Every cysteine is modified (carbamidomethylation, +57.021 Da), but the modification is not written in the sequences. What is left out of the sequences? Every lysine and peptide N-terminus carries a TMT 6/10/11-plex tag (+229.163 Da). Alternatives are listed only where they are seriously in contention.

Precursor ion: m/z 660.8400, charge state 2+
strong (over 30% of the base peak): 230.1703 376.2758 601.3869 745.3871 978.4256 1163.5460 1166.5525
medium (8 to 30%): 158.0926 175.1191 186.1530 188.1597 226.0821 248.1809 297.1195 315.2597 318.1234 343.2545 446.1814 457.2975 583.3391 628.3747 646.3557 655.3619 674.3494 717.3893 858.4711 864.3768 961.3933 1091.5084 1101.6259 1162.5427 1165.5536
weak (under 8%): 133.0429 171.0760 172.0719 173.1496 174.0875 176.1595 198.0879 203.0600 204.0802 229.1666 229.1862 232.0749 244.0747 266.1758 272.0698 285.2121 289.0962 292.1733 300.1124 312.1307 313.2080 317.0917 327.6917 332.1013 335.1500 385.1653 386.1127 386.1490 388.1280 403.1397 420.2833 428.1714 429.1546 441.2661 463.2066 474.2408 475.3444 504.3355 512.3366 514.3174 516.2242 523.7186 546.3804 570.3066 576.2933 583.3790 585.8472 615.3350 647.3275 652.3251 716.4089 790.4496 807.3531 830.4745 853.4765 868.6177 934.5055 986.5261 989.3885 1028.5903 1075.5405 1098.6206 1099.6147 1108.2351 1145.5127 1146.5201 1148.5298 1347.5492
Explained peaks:
  175.12 y1 +R
  335.15 y2 +C
  463.21 y3 +Q
  576.29 y4 +I
  647.33 y5 +A
  807.35 y6 +C
  864.38 y7 +G
  978.43 y8 +N
  343.25 b1 +I
  457.30 b2 +N
  514.32 b3 +G
  674.35 b4 +C
  745.39 b5 +A
  858.47 b6 +I
  986.53 b7 +Q
  158.09 y1-NH3
  318.12 y2-NH3
  446.18 y3-NH3
  961.39 y8-NH3
  315.26 a1
  646.36 a4
  717.39 a5
  830.47 a6
  652.33 parent-NH3++
  289.10 internal-GCA
  332.10 internal-NGC
  403.14 internal-NGCA
  133.04 imm. C(cam)
  230.17 whole tag
Leading candidate: INGCAIQCR
Confidence: near certain
Calculated monoisotopic mass: 1319.6641 Da | Cleavages seen: 8 of 8 | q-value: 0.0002 | Source protein: Pyruvate carboxylase, mitochondrial (PC, P11498) | Species: Homo sapiens

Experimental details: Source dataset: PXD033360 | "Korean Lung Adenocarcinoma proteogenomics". organism=Homo sapiens. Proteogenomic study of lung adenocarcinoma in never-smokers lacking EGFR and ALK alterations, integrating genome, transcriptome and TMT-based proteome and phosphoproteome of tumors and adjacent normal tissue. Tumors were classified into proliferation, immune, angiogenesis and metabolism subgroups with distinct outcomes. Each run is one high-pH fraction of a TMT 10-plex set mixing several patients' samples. The proteins underwent trypsin digestion. Instrument used: Q Exactive. Fragmentation used: HCD.